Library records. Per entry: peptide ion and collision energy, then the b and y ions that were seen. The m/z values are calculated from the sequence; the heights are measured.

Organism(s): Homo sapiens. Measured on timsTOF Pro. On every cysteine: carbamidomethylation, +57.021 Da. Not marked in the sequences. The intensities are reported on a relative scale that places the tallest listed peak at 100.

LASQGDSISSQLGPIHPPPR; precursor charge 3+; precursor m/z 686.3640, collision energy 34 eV
435.751	7	y(8)^2
466.277	81	y(4)
556.322	43	y(10)^2
599.838	60	y(11)^2
603.336	45	y(5)
643.354	93	y(12)^2
659.299	100	b(7)
743.412	80	y(14)^2
800.926	73	y(15)^2
813.473	65	y(7)
829.436	100	y(16)^2
859.416	89	b(9)
870.494	88	y(8)
893.460	64	b(18)^2
893.466	78	y(17)^2
936.982	66	y(18)^2
972.500	52	y(19)^2
983.578	49	y(9)
1187.590	19	b(12)
1198.669	20	y(11)

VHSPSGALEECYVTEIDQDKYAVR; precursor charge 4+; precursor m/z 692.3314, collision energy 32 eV
237.135	54	b(2)
324.167	15	b(3)
345.224	28	y(3)
375.201	36	b(8)^2
439.722	31	b(9)^2
440.238	39	y(7)^2
508.251	17	b(5)
508.288	25	y(4)
554.293	46	y(9)^2
565.273	30	b(6)
618.815	64	y(10)^2
636.310	81	b(7)
636.383	21	y(5)
669.338	100	y(11)^2
715.324	22	b(13)^2
718.873	35	y(12)^2
749.394	37	b(8)
751.410	15	y(6)
800.404	52	y(13)^2
878.437	25	b(9)
879.468	10	y(7)
880.420	26	y(14)^2
944.941	36	y(15)^2
994.495	17	y(8)
1007.479	18	b(10)
1008.454	22	b(18)^2
1009.462	17	y(16)^2
1107.579	25	y(9)
1167.510	19	b(11)
1330.573	8	b(12)
1337.670	3	y(11)

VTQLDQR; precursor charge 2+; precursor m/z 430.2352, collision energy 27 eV
303.178	60	y(2)
418.204	74	y(3)
442.266	42	b(4)
531.289	88	y(4)
557.293	100	b(5)
659.347	95	y(5)
760.395	85	y(6)

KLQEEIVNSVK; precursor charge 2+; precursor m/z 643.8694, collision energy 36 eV
333.213	48	y(3)
447.256	100	y(4)
499.287	67	b(4)
546.325	40	y(5)
628.330	28	b(5)
659.409	61	y(6)
741.414	42	b(6)
788.451	52	y(7)
840.483	32	b(7)
917.494	46	y(8)
1045.552	74	y(9)

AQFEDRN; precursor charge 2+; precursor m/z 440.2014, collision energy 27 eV
289.162	47	y(2)
404.189	25	y(3)
533.231	41	y(4)
680.300	100	y(5)
808.358	33	y(6)

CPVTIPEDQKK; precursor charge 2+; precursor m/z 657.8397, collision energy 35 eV
258.091	39	b(2)
357.159	55	b(3)
518.293	49	y(4)
571.291	65	b(5)
744.389	100	y(6)
857.473	49	y(7)
912.413	62	b(8)
958.520	86	y(8)
1057.589	55	y(9)
1154.642	32	y(10)

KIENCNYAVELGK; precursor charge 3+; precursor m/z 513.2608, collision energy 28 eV
317.218	47	y(3)
371.229	7	b(3)
446.261	72	y(4)
485.272	46	b(4)
545.329	100	y(5)
584.277	61	y(10)^2
616.366	95	y(6)
645.302	42	b(5)
759.345	94	b(6)
779.430	63	y(7)

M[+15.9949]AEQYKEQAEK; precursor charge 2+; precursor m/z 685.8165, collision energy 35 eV
348.122	79	b(3)
475.251	89	y(4)
604.294	64	y(5)
732.389	80	y(6)
895.452	54	y(7)
1023.511	71	y(8)
1024.440	100	b(8)
1152.553	85	y(9)

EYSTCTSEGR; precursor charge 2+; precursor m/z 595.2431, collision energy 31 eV
481.193	95	b(4)
549.263	73	y(5)
709.293	61	y(6)
810.341	44	y(7)
897.373	100	y(8)